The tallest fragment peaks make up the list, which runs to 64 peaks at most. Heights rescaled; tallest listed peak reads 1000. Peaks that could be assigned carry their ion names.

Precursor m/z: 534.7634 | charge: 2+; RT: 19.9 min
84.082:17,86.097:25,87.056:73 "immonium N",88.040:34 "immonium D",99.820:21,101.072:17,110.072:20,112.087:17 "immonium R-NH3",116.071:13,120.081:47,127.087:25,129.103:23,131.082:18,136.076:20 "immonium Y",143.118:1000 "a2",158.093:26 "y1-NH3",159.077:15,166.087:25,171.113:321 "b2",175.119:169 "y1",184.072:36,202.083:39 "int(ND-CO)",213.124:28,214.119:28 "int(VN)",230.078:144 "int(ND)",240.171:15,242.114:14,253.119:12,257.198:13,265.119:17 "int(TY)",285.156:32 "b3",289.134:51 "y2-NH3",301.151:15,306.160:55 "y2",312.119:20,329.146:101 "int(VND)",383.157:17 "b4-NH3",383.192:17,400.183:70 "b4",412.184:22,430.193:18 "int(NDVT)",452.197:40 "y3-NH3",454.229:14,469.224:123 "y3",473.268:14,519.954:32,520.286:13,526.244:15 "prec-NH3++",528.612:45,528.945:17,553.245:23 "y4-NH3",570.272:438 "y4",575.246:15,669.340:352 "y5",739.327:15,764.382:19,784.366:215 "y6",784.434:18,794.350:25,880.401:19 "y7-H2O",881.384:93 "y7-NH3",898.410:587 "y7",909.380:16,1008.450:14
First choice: AVNDVTYMR
Match probability: 99%
Mods: none; Chemical formula: C45H73N13O15S; Theoretical neutral mass: 1067.5070 Da; Mass error: +4.9 ppm; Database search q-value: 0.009; Organism: Candidatus Nitrospira; Observed mass: 1067.512 Da; Cleavage: one end was not made by the enzyme; Order not shown by the fragments: A1-V2

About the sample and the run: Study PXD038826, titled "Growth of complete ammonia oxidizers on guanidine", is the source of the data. The sample was taken from Candidatus Nitrospira inopinata. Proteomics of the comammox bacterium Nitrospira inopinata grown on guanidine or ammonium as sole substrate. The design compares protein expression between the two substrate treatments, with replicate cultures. The proteins had been digested by trypsin. Fragmentation: HCD; instrument: Q Exactive HF.